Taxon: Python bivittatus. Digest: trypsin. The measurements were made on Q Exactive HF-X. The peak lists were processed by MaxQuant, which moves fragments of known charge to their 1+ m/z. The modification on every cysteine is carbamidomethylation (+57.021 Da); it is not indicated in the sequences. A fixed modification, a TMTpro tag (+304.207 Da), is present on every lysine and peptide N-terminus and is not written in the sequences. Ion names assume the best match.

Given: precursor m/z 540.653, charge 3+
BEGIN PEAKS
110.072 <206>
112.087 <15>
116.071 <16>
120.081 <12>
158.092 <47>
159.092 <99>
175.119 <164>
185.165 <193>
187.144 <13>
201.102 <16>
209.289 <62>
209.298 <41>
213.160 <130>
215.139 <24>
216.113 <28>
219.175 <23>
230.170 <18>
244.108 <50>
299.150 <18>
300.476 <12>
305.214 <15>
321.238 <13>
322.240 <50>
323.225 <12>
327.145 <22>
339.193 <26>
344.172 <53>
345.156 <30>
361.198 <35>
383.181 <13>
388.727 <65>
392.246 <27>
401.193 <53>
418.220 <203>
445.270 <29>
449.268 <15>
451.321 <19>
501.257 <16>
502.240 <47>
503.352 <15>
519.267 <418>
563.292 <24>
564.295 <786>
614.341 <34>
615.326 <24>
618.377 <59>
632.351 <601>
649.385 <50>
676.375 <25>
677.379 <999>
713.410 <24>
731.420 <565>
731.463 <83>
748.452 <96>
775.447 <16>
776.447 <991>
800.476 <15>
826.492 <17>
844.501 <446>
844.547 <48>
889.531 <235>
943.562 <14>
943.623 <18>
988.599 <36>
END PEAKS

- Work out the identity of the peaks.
  175.119 y1 +R | 361.198 y2 +W | 418.220 y3 +G | 519.267 y4 +T | 632.351 y5 +L | 731.420 y6 +V | 844.501 y7 +I | 392.246 b1 +S | 449.268 b2 +G | 564.295 b3 +D | 677.379 b4 +L | 776.447 b5 +V | 889.531 b6 +I | 988.599 b7 +V | 158.092 y1-NH3 | 344.172 y2-NH3 | 401.193 y3-NH3 | 201.102 y3-NH3^2+ | 501.257 y4-H2O | 502.240 y4-NH3 | 614.341 y5-H2O | 615.326 y5-NH3 | 713.410 y6-H2O | 826.492 y7-H2O | 649.385 a4 | 748.452 a5 | 185.165 int LV-CO | 187.144 int LT-CO | 213.160 int LV | 215.139 int LT | 216.113 int GW-CO | 244.108 int GW | 327.145 int TGW-H2O | 345.156 int TGW | 112.087 imm R-NH3 | 159.092 imm W | 305.214 tag ion

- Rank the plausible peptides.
  SGDLVIVLTGWR (prob. 99%)

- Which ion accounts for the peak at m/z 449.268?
  m/z 449.268 is assigned as b2, that is, the first 2 residues (SG), charge 1+.

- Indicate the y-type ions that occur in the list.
  y1, y2, y3, y4, y5, y6 and y7.

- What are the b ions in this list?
  b1, b2, b3, b4, b5, b6 and b7.

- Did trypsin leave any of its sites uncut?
  None present.